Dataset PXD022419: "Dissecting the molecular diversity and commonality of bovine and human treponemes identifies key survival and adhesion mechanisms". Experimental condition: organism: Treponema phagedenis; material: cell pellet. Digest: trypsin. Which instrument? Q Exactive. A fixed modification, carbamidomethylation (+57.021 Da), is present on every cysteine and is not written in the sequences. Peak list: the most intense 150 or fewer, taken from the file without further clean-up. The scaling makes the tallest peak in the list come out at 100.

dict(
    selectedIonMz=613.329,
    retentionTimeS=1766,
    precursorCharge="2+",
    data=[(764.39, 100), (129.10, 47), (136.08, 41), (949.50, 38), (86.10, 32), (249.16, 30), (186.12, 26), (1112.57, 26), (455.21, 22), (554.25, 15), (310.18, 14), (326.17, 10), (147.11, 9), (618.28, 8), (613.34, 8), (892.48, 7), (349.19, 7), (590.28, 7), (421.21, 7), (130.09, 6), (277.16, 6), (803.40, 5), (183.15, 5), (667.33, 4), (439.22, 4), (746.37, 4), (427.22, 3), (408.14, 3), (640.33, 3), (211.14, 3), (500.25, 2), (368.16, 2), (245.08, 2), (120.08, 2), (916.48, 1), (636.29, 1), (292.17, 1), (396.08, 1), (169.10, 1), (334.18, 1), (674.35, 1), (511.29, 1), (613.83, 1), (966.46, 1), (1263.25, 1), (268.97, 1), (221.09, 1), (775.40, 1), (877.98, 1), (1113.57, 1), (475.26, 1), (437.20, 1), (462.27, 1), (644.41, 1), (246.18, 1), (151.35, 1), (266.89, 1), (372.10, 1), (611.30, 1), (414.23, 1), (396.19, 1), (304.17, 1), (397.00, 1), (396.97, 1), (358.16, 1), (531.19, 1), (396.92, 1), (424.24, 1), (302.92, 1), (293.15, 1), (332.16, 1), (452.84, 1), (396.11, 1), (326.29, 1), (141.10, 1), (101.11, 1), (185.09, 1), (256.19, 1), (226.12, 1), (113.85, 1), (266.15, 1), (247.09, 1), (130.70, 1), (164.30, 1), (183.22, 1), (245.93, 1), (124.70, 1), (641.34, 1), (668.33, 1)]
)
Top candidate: IYGKPIDEYK (0.99)
Molecular formula: C58H88N12O17; Calculated mass: 1224.6390 Da; Order not fixed by the main ion series: none
Annotated peaks: 86.10 L/I immonium, 101.11 K immonium, 129.10 y1-H2O, 130.09 y1-NH3, 136.08 Y immonium, 147.11 y1, 183.15 int(PI-CO), 186.12 int(GK), 211.14 int(PI), 221.09 int(YG), 245.08 int(DE), 249.16 a2, 277.16 b2, 292.17 y2-H2O, 293.15 y2-NH3, 310.18 y2, 326.17 int(PID), 334.18 b3, 349.19 int(YGK), 358.16 int(IDE), 408.14 int(DEY), 421.21 y3-H2O, 439.22 y3, 455.21 int(PIDE), 462.27 b4, 475.26 y8^2, 554.25 y4, 618.28 int(PIDEY), 667.33 y5, 668.33 y5 iso1, 746.37 y6-H2O, 764.39 y6, 892.48 y7, 916.48 b8, 949.50 y8, 1112.57 y9, 1113.57 y9 iso1